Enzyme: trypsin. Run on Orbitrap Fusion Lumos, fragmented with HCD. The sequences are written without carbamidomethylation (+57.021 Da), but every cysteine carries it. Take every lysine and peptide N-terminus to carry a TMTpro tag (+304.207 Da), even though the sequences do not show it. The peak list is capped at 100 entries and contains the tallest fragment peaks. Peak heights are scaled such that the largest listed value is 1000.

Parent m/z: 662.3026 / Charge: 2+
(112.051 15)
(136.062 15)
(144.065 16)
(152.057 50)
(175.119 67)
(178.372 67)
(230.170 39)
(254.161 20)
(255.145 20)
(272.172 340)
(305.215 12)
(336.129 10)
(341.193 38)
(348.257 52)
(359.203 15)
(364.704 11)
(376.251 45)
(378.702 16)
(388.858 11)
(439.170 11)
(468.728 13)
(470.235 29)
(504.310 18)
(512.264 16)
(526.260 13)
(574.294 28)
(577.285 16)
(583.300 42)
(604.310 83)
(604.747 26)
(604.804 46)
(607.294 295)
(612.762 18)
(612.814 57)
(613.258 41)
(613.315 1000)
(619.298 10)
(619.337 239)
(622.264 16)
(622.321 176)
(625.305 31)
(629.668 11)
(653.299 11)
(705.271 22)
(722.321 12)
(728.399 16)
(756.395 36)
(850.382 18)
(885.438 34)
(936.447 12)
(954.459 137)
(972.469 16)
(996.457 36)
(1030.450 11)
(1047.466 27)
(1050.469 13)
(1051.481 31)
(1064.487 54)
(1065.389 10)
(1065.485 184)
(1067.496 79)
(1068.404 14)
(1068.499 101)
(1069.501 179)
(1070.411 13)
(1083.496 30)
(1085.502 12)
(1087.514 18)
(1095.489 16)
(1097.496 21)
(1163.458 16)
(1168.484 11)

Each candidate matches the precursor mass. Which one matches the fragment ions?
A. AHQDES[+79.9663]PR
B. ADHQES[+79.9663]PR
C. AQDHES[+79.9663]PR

Candidate C: AQDHES[+79.9663]PR.

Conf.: 0.99
Fragment annotation: 175.119 (y1), 254.161 (y2-H2O), 255.145 (y2-NH3), 272.172 (y2), 305.215 (cleaved tag), 341.193 (y3-H3PO4), 348.257 (a1), 376.251 (b1), 378.702 (b4++), 439.170 (y3), 470.235 (y4-H3PO4), 504.310 (b2), 526.260 (b7-H3PO4++), 607.294 (y5-H3PO4), 613.315 (precursor-H3PO4++), 619.337 (b3), 653.299 (precursor-H2O++), 705.271 (y5), 722.321 (y6-H3PO4), 728.399 (a4), 756.395 (b4), 850.382 (y7-H3PO4), 885.438 (b5), 954.459 (b6-H3PO4)